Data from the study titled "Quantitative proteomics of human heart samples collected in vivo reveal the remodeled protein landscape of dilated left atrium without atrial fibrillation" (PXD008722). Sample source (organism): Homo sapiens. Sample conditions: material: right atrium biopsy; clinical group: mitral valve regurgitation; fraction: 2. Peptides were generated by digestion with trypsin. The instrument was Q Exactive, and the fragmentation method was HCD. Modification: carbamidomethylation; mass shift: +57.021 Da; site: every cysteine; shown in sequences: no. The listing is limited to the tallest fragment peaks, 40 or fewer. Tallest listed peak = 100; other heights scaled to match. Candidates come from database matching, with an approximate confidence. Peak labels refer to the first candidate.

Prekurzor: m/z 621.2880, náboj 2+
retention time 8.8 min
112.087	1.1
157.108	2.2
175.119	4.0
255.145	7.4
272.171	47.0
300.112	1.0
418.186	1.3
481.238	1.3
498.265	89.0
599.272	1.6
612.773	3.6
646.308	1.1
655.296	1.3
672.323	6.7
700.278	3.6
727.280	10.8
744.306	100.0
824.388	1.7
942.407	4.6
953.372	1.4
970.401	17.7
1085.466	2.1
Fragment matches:
- 175.119: y1 +R
- 272.171: y2 +P
- 498.265: y4 +PE
- 824.388: y7 +PND
- 1085.466: y9 +CT
- 418.186: b3 +RCT
- 744.306: b6 +PND
- 970.401: b8 +PE
- 157.108: y1-H2O
- 255.145: y2-NH3
- 481.238: y4-NH3
- 300.112: b2-NH3
- 727.280: b6-NH3
- 953.372: b8-NH3
- 942.407: a8
- 612.773: prec-NH3(2+)
- 112.087: R-NH3 immonium
Match: RCTPNDPEPR
Probability correct: 99%
Elemental formula: C49H80N18O18S
Precursor error: -0.3 ppm
Intensity explained: 95%
Bond coverage: 5 of 9
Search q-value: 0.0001
Order not fixed by the main ion series: C2-T3, P4-D6, P7-E8